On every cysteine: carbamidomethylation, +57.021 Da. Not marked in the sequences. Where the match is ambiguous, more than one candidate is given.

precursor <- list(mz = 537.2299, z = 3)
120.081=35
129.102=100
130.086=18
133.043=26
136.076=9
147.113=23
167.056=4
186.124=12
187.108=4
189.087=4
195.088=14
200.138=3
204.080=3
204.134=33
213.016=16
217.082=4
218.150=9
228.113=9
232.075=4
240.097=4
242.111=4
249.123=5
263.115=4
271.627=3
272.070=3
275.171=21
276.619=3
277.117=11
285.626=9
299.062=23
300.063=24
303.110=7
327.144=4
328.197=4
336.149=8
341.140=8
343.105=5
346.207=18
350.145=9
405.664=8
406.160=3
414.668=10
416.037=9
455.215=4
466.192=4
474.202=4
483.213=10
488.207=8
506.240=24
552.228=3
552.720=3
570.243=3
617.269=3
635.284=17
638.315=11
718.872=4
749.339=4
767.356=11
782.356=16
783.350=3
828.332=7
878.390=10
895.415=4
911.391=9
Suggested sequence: CKGHSEEFECAAGK, confident, 99%
Modified residues: only the fixed ones; Chemical formula: C65H100N20O24S2; Calculated monoisotopic mass: 1608.6661 Da; Mass error: +1.1 ppm; Share of listed intensity explained: 72%; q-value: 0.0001
Assignments: 120.08 = imm F, 129.10 = y1-H2O, 130.09 = y1-NH3, 133.04 = a1, 147.11 = y1, 186.12 = y2-H2O, 187.11 = y2-NH3, 189.09 = SE-CO internal, 195.09 = GH internal, 204.08 = CA-CO internal, 204.13 = y2, 217.08 = SE internal, 232.08 = CA internal, 242.11 = b4++, 275.17 = y3, 276.62 = b5-H2O++, 277.12 = b5-NH3++, 285.63 = b5++, 303.11 = CAA internal, 328.20 = y4-H2O, 341.14 = b6-H2O++, 346.21 = y4, 350.15 = b6++, 405.66 = b7-H2O++, 406.16 = b7-NH3++, 414.67 = b7++, 455.22 = a4, 466.19 = b4-NH3, 483.21 = b4, 488.21 = b8++, 506.24 = y5, 552.23 = b5-H2O, 552.72 = b9++, 570.24 = b5, 617.27 = y6-H2O, 635.28 = y6, 782.36 = y7, 828.33 = b7, 911.39 = y8

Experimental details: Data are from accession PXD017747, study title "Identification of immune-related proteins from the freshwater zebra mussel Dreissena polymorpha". The sample analysed here came from Dreissena polymorpha. The digestion used trypsin. The instrument used was Q Exactive HF.